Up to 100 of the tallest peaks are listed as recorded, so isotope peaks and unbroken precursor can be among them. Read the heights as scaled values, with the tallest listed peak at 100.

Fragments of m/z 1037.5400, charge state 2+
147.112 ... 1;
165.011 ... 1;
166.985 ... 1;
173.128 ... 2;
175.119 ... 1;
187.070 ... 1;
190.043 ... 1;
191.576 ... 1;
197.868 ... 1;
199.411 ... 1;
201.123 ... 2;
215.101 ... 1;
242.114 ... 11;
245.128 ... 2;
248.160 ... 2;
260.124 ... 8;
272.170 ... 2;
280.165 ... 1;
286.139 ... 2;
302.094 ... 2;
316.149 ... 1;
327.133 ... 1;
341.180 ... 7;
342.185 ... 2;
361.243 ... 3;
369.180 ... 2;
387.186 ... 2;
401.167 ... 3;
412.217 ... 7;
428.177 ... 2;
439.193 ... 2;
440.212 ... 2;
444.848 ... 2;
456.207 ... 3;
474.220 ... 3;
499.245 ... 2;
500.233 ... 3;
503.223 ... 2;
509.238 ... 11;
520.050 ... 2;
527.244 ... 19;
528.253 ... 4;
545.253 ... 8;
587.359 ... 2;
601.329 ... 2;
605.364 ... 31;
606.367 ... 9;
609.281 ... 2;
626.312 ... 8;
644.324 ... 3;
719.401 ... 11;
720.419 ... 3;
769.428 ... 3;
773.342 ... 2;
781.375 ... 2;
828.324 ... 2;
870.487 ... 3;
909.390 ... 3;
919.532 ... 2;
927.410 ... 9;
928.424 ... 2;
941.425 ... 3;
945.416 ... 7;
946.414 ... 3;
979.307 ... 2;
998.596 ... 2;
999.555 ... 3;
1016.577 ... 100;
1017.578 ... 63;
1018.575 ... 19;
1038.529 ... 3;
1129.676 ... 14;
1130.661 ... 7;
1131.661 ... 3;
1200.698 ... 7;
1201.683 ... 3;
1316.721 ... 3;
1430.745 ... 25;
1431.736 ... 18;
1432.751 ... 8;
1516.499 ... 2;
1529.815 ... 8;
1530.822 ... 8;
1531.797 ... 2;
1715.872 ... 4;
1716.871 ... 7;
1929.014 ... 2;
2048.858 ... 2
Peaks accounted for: 147.112 [y1 +K], 248.160 [y2 +T], 361.243 [y3 +L], 605.364 [y5 +PF], 719.401 [y6 +N], 919.532 [y8 +SL], 1016.577 [y9 +P], 1200.698 [y11 +AI], 1430.745 [y13 +DD], 1529.815 [y14 +V], 1715.872 [y16 +DA], 260.124 [b3 +SAT], 474.220 [b5 +VD], 545.253 [b6 +A], 644.324 [b7 +V], 945.416 [b10 +DDA], 587.359 [y5-H2O], 999.555 [y9-NH3], 242.114 [b3-H2O], 341.180 [b4-H2O], 456.207 [b5-H2O], 527.244 [b6-H2O], 626.312 [b7-H2O], 927.410 [b10-H2O], 173.128 [int. TV-CO], 187.070 [int. DA], 201.123 [int. TV], 215.101 [int. VD], 245.128 [int. PF], 286.139 [int. VDA], 316.149 [int. TVD], 387.186 [int. ATVD], 401.167 [int. DAVD], 412.217 [int. PSLN], 342.185 [b4-H2O M+1], 606.367 [y5 M+1], 946.414 [b10 M+1], 1017.578 [y9 M+1], 1018.575 [y9 M+2], 1431.736 [y13 M+1], 1432.751 [y13 M+2], 1530.822 [y14 M+1], 1716.871 [y16 M+1]
Possible identities:
- SATVDAVDDAIPSLNPFLTK	very high
Modified residues: none | Elemental formula: C92H148N22O32 | Calculated monoisotopic mass: 2073.0630 Da | Precursor mass error: +1.2 ppm | Intensity explained: 79% | Protein match: Phosphatidylinositol-binding clathrin assembly protein (PICALM, Q13492) | Protein's organism: Homo sapiens | Residues the ladder does not order: S1-T3, S13-L14, P16-F17

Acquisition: The sample analysed here came from Homo sapiens. Recorded for this sample: strain: K562; treatment: none (nuclear proteome); extract: nuclear extract, FASP digest; method: label-free, SAX fractionation; fraction: SAX pH 3. Fragmentation by HCD.